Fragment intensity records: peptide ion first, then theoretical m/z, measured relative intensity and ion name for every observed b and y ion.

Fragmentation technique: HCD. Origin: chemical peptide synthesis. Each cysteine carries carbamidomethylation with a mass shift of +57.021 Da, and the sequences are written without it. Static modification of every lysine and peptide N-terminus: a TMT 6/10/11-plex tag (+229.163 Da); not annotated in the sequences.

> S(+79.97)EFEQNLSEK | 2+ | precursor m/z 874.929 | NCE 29
376.276  999 y1
397.169  480 b1
505.318  420 y2
526.211  160 b2
592.350  859 y3
673.280  170 b3
802.322  240 b4
819.477  470 y5
930.381  120 b5
947.536  350 y6
1044.424  100 b6
1076.578  220 y7
1157.508  70 b7
1223.647  240 y8
1352.690  150 y9

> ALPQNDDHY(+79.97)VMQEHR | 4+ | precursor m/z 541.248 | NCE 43
156.593  20 y2²⁺
175.119  480 y1
301.207  689 b1
312.178  260 y2
414.291  999 b2
441.220  90 y3
560.783  80 b8²⁺
569.279  90 y4
590.242  40 y8²⁺
639.403  30 b4
647.755  20 y9²⁺
682.298  70 b9²⁺
700.320  110 y5
753.446  10 b5
799.388  80 y6
983.500  40 b7
1042.418  30 y7

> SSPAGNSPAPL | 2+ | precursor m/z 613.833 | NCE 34
229.155  999 y2
300.192  20 y3
317.202  30 b1
397.245  40 y4
404.234  60 b2
484.277  10 y5
572.324  80 b4
629.346  60 b5
743.389  130 b6
830.421  220 b7
910.463  10 y10
927.473  30 b8
998.510  310 b9

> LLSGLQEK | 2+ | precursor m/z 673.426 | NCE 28
343.254  999 b1
376.276  569 y1
456.338  619 b2
505.318  300 y2
543.370  310 b3
600.392  290 b4
633.377  340 y3
713.476  270 b5
746.461  120 y4
803.482  360 y5
841.534  230 b6
890.514  669 y6
970.577  270 b7
1003.599  659 y7

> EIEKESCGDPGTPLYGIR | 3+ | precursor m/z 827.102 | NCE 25
175.119  40 y1
359.213  30 b1
472.297  10 b2
479.802  20 b4²⁺
544.324  50 b5²⁺
587.840  20 b6²⁺
601.339  20 b3
667.855  20 b7²⁺
718.425  40 y6
753.879  999 b9²⁺
802.406  20 b10²⁺
881.440  50 b12²⁺
939.983  20 y15²⁺
973.547  549 y9
986.509  20 b14²⁺
1004.504  20 y16²⁺
1061.046  20 y17²⁺
1068.040  10 b15²⁺
1096.551  10 b16²⁺
1145.595  10 y11
1153.093  30 b17²⁺
1392.658  20 y13

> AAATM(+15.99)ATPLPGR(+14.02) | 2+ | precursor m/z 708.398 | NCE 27
189.135  500 y1
301.207  889 b1
343.209  849 y3
372.244  500 b2
443.282  879 b3
544.329  509 b4
553.346  999 y5
654.393  959 y6
691.365  180 b5
725.430  390 y7
762.402  250 b6
863.449  929 b7
973.514  400 y9
1044.551  400 y10
1073.586  769 b9
1115.588  360 y11
1227.661  240 b11

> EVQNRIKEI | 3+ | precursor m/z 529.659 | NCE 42
132.102  95 y1
359.213  904 b1
428.746  333 b5²⁺
444.297  71 y5²⁺
458.281  999 b2
485.288  71 b6²⁺
501.319  71 y6²⁺
565.348  119 y7²⁺
586.340  738 b3
614.882  500 y8²⁺
618.402  904 y3
700.383  262 b4
731.486  380 y4
969.568  48 b6

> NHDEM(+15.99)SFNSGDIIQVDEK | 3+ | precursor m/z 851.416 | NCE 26
376.276  160 y1
505.318  70 y2
610.764  80 b8²⁺
620.345  470 y3
654.280  80 b9²⁺
682.791  40 b10²⁺
719.414  529 y4
740.304  889 b11²⁺
796.846  999 b12²⁺
847.472  579 y5
853.388  609 b13²⁺
917.417  480 b14²⁺
960.556  350 y6
966.952  270 b15²⁺
1073.640  50 y7
1088.986  60 b17²⁺
1188.667  40 y8
1245.689  40 y9

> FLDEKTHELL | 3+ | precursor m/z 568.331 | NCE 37
132.102  40 y1
245.186  50 y2
377.239  40 b1
490.323  40 b2
511.287  20 y4
546.329  380 b5²⁺
596.853  999 b6²⁺
605.350  180 b3
665.382  220 b7²⁺
729.903  100 b8²⁺
734.392  30 b4

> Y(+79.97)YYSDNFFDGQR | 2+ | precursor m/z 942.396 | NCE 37
175.119  240 y1
303.178  30 y2
360.199  999 y3
473.200  250 b1
475.226  70 y4
622.294  30 y5
636.263  120 b2
769.363  30 y6
799.327  100 b3
883.406  240 y7
886.359  20 b4
998.433  20 y8
1001.385  160 b5
1085.465  50 y9
1115.428  90 b6
1248.528  40 y10
1262.497  40 b7
1411.591  50 y11
1524.592  50 b9
1709.672  20 b11

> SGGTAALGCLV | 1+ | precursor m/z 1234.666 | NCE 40
231.170  10 y2
317.202  120 b1
374.224  70 b2
431.245  110 b3
532.293  400 b4
603.330  779 b5
674.367  999 b6
787.451  370 b7
844.473  210 b8
1004.503  210 b9
1117.587  60 b10